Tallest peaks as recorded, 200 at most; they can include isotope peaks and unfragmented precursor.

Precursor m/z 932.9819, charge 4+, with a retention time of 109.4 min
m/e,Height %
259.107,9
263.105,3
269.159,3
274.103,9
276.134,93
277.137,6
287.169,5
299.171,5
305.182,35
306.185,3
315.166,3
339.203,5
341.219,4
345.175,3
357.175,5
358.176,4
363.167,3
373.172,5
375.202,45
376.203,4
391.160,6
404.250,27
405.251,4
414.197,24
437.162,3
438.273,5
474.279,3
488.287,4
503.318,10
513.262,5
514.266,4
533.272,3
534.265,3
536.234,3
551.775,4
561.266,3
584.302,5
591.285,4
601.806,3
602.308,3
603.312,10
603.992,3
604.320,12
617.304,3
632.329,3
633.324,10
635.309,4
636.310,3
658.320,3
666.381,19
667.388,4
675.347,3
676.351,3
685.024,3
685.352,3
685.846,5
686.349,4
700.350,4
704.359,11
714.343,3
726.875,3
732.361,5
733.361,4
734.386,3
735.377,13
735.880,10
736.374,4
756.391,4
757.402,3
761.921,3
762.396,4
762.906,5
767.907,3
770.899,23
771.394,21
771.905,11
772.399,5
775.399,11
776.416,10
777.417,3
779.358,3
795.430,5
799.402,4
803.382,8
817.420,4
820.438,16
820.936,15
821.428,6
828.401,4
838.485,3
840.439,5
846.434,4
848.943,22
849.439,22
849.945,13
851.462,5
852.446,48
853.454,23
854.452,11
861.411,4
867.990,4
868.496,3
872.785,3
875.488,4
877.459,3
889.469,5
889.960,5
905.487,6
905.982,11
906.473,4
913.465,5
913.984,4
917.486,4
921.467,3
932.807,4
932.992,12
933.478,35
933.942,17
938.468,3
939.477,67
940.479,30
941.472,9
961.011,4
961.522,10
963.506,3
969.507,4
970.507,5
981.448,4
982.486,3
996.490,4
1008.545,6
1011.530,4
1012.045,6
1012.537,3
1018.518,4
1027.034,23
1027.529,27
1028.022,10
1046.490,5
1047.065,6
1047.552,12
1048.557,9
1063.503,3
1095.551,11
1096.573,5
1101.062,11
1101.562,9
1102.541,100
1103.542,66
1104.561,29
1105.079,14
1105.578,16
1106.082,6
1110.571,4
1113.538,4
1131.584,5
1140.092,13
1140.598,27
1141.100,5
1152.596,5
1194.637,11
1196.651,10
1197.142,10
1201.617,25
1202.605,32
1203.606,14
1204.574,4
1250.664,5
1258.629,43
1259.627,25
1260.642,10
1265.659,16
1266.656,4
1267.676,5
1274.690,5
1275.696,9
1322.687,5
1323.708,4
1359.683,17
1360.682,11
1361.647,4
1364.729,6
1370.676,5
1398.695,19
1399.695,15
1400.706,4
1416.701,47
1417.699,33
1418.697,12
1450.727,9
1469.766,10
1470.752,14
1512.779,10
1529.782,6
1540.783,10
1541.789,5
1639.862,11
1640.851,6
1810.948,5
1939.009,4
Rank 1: FQVLDEAGWRPAVAVGLQDFLGTGVYSGEYVVASK
Match confidence: 99%
Other possibilities: -
Modified residues: none
Elemental formula: C172H258N42O51
Calculated mass: 3727.8886 Da
Share of listed intensity explained: 65%
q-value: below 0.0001
Source protein: YjbH domain-containing protein (Pden_4134, A1B9K4)
Protein's organism: Paracoccus denitrificans
Precursor neutral mass: 3727.898 Da
Assignments: b2-NH3 (259.11), int DF (263.11), int SGE (274.10), b2 (276.13), b2+i (277.14), y3-H2O (287.17), int GLQ (299.17), y3 (305.18), y3+i (306.19), int GTGV (315.17), int PAVA (339.20), int QVL (341.22), int LQD (357.18), b3 (375.20), b3+i (376.20), int QDF (391.16), y4 (404.25), y4+i (405.25), int GLQD (414.20), int PAVAV (438.27), b4 (488.29), y5 (503.32), y10²⁺ (551.78), b10²⁺ (601.81), b10²⁺+i (602.31), b5 (603.31), y6 (666.38), y6+i (667.39), b12²⁺ (685.85), b12²⁺+i (686.35), a6 (704.36), b6-H2O (714.34), b13-NH3²⁺ (726.88), b6 (732.36), b6+i (733.36), b13²⁺ (735.38), b13²⁺+i (735.88), y15-H2O²⁺ (756.39), b14-NH3²⁺ (762.40), b14²⁺ (770.90), b14²⁺+i (771.39), y7 (795.43), b15²⁺ (820.44), b15²⁺+i (820.94), b16-NH3²⁺ (840.44), b16²⁺ (848.94), b16²⁺+i (849.44), b16²⁺+2i (849.95), y8 (852.45), y8+i (853.45), y8+2i (854.45), b17²⁺ (905.49), b17²⁺+i (905.98), y9-H2O (921.47), y9 (939.48), y9+i (940.48), b18-NH3²⁺ (961.01), b18²⁺ (969.51), b19-NH3²⁺ (1018.52), b19²⁺ (1027.03), b19²⁺+i (1027.53), b19²⁺+2i (1028.02), b9 (1046.49), y10 (1102.54), y10+i (1103.54), y11 (1201.62), b10 (1202.61), b10+i (1203.61), y12 (1258.63), y12+i (1259.63), y13 (1359.68), y13+i (1360.68), b12 (1370.68), y14-H2O (1398.70), y14-H2O+i (1399.70), y14-H2O+2i (1400.71), y14 (1416.70), y14+i (1417.70), y14+2i (1418.70), b13 (1469.77), y15 (1529.78), b14 (1540.78), b14+i (1541.79), b15 (1639.86)

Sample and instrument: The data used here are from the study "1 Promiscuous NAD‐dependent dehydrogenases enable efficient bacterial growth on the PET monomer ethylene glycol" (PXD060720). In terms of species, the sample is from Paracoccus denitrificans SD1. The sample: material: cells. enzyme=trypsin. Fragmentation was carried out by HCD, with Orbitrap Exploris 480 as the instrument.